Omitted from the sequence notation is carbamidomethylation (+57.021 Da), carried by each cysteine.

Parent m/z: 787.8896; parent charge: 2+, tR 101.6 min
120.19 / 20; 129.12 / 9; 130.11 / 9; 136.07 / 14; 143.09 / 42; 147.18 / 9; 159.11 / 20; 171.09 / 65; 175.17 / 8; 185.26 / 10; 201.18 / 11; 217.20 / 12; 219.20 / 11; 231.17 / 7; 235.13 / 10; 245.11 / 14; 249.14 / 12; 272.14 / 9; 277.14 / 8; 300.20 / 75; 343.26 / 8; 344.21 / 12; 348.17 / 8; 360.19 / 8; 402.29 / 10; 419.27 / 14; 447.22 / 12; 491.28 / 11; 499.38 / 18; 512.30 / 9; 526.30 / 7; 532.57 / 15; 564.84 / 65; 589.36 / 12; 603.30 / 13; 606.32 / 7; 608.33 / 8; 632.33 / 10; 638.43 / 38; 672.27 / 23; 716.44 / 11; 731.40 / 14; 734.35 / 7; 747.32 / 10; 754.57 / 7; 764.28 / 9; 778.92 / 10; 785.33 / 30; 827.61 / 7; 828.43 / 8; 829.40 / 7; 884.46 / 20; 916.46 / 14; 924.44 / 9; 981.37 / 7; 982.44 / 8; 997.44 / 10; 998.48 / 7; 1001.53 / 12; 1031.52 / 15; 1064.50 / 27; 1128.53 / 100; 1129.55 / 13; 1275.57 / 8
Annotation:
y1 +K	147.18
y4 +FAM[Oxidation]	512.30
y5 +C	672.27
y6 +I	785.33
y7 +V	884.46
y8 +F	1031.52
y9 +P	1128.53
y9(2+)	564.84
y10 +F	1275.57
y10(2+)	638.43
b2 +GL	171.09
b3 +E	300.20
b4 +F	447.22
y1-H2O	129.12
y2-NH3	277.14
y3-NH3	348.17
b5-H2O	526.30
a2	143.09
a3	272.14
a4	419.27
parent-H2O(2+)	778.92
imm(F)	120.19
y9 iso1	1129.55
Candidate: GLEFPFVICFAM[Oxidation]K (99%)
Formula: C75H111N15O18S2
Calculated monoisotopic mass: 1573.7673 Da
Intensity explained: 58%
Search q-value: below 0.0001
Precursor neutral mass: 1573.765 Da
Residues the ladder does not order: G1-L2, F10-M12

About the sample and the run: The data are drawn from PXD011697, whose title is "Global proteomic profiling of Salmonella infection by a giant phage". The biological source of the sample is Salmonella phage SPN3US. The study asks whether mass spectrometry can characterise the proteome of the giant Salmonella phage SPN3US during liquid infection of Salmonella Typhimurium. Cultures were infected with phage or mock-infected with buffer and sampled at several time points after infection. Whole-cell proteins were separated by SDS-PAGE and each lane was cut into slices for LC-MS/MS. Sample details: material: cells; medium: M9CA medium with glucose. enzyme=trypsin. Instrument for these spectra: Orbitrap Fusion Lumos. Low-resolution MS/MS; allow 0.5 m/z on fragment masses.